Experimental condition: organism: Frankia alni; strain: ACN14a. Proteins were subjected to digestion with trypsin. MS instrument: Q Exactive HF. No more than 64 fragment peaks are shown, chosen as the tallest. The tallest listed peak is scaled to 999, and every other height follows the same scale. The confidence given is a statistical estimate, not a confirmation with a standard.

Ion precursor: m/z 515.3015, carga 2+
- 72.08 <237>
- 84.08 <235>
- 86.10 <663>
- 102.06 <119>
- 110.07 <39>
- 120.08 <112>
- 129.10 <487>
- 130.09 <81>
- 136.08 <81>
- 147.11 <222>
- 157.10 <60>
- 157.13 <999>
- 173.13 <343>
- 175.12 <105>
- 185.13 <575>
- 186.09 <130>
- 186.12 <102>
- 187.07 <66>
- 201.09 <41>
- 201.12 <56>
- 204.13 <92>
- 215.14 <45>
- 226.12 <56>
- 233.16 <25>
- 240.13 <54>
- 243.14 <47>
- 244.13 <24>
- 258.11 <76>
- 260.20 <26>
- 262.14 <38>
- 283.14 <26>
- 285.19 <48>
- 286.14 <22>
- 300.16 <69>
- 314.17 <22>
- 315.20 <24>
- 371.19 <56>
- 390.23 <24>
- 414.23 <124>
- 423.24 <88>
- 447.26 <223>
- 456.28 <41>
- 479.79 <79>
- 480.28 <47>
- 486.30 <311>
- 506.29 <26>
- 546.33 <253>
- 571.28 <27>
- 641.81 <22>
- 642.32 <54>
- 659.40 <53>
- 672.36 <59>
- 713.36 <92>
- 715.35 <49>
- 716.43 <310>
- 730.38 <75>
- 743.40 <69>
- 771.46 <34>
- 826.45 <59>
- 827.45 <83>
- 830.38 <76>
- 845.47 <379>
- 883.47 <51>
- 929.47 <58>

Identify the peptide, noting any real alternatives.
ALEGIVGKDK (confidence 99%)

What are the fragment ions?
Imm-V 72.08
Imm-K-NH3 84.08
Imm-L/I 86.10
Imm-E 102.06
y1-H2O 129.10
y1-NH3 130.09
y1 147.11
internal VG 157.10
a2 157.13
b2 185.13
internal GK 186.12
internal EG 187.07
internal LE-CO 215.14
internal LE 243.14
y2-H2O 244.13
y2 262.14
internal VGK 285.19
internal LEG 300.16
b3 314.17
b4 371.19
y3 390.23
y8-H2O^2+ 414.23
y8^2+ 423.24
y4 447.26
y9^2+ 479.79
prec-H2O^2+ 506.29
y5 546.33
y6 659.40
y7 716.43
y8-H2O 827.45
y8 845.47

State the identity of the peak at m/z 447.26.
Peak m/z 447.26 -> y4: the last 4 residues (GKDK), charge 1+.